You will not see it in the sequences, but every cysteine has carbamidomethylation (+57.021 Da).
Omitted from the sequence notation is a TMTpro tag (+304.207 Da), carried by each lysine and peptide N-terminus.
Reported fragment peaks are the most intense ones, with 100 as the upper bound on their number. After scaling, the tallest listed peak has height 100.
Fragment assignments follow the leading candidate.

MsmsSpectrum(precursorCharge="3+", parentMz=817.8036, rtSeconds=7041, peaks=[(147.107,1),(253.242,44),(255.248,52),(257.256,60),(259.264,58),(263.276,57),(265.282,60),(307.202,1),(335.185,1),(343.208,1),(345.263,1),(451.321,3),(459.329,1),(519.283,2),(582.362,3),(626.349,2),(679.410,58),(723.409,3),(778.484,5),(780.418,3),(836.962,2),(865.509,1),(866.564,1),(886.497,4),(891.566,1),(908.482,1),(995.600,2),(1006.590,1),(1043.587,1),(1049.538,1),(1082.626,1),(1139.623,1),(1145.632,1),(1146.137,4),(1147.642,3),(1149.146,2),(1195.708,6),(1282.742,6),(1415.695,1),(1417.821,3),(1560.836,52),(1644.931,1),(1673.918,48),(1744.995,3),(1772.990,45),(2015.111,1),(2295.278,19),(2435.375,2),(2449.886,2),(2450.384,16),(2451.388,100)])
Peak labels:
- 451.32: y1 +K
- 582.36: y2 +M
- 679.41: y3 +P
- 778.48: y4 +V
- 891.57: y5 +L
- 1006.59: y6 +D
- 866.56: b2 +EK
- 995.60: b3 +E
- 1082.63: b4 +S
- 1195.71: b5 +L
- 1282.74: b6 +S
- 723.41: b7++ +Y
- 1560.84: b8 +D
- 1673.92: b9 +L
- 1772.99: b10 +V
- 1745.00: a10
- 2451.39: precursor
Ranking: {"EKESLSYDLVPMK": "secure"}
Formula: C92[13C]21H186N18[15N]6O32S
Monoisotopic mass: 2450.3912 Da
Mass error: -0.9 ppm
Bond coverage: 11 of 12
Neutral mass: 2450.389 Da
Residues whose order the peaks leave open: E1-K2

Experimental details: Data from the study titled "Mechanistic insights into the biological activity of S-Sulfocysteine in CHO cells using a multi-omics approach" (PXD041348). Species: Cricetulus griseus. Experimental condition: run type: fraction series; strain: CHO-K1 GS; material: cells; extract: tryptic peptides, high pH reversed-phase fraction; fraction: fraction 3. Proteolysis: trypsin. Note that the instrument was timsTOF Pro.